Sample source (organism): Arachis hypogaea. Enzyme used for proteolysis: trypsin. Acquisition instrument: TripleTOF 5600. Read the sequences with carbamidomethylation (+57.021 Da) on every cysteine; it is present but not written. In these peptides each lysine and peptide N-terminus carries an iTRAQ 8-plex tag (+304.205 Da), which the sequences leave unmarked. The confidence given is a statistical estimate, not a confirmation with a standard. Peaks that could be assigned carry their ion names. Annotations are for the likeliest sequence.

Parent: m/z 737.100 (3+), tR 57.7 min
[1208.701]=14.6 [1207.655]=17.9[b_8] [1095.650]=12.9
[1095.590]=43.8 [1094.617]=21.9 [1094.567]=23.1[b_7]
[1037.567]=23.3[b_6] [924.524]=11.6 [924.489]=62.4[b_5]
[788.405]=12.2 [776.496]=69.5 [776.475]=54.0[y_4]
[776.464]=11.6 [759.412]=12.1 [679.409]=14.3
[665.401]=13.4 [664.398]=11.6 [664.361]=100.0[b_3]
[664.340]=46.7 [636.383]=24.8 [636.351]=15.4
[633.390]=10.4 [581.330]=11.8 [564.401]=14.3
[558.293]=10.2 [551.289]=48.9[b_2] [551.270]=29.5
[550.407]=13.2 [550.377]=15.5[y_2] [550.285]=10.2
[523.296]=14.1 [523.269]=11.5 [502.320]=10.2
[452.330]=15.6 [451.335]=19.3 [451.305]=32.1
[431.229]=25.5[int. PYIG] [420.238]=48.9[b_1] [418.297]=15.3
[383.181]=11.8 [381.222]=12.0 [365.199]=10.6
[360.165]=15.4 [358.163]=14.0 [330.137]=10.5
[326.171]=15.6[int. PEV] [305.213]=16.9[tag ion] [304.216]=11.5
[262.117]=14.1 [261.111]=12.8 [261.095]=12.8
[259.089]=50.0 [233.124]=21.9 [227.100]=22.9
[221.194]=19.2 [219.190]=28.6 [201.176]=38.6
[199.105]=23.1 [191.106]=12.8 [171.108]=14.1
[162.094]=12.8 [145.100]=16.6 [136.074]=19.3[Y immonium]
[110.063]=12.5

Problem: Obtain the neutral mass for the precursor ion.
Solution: By the relation M = (m/z − 1.00728) × 3, M is 2208.278 Da.

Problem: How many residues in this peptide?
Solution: Peptide length = 14 residues.

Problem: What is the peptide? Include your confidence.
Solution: DMIPYIGLLLPEVK [firm, 99%]

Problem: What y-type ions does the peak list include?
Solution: y2 and y4.

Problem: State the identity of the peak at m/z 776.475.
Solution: The peak at m/z 776.475 is assigned to y_4, which represents the last 4 residues (PEVK), charge 1+.